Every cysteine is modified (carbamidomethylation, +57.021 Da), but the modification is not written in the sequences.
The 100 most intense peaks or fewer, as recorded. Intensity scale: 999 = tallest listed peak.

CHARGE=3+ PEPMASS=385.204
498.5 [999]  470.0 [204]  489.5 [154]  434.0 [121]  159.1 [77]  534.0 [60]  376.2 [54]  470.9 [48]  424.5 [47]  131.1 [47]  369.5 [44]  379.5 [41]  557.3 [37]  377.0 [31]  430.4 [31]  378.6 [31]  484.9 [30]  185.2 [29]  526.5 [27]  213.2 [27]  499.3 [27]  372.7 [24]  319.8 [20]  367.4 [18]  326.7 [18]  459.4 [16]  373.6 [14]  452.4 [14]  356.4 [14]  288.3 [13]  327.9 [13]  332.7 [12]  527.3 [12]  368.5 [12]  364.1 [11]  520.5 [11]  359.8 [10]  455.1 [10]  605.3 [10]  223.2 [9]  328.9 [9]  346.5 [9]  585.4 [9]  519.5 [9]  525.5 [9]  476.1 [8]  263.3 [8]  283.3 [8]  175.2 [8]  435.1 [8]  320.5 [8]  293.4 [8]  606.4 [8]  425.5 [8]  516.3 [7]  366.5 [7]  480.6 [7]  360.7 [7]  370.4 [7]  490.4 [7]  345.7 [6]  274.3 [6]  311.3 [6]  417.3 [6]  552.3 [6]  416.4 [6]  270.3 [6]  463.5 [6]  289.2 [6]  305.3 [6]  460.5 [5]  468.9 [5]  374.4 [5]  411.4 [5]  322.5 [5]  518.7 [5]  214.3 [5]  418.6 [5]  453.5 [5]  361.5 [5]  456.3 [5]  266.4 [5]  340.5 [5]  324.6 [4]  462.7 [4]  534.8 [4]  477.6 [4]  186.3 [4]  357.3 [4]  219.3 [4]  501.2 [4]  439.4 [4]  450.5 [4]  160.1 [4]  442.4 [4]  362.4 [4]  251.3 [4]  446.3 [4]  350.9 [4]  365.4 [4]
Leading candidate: SAEEVLNHVR
Confidence: 99%
Mods: none
Elemental formula: C48H80N16O17
Backbone bonds with an ion: 4 of 9
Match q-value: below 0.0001
Precursor neutral mass: 1152.590 Da
Order not shown by the fragments: V5-R10
Peak labels: {"498.5": "y8++", "489.5": "y8-H2O++", "434.0": "y7++", "159.1": "b2", "534.0": "y9++", "131.1": "a2", "369.5": "y6++"}

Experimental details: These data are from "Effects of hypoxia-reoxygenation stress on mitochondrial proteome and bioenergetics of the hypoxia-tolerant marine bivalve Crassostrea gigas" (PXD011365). Sample source (organism): Magallana gigas. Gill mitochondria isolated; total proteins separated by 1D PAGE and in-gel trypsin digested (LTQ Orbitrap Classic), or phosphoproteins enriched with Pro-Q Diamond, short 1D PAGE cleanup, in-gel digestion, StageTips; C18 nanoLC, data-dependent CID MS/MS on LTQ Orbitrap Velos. Sample conditions: material: gill mitochondria; extract: phosphoprotein-enriched mitochondrial proteins. Digestion of the proteins employed trypsin. Low-resolution MS/MS; allow 0.5 m/z on fragment masses.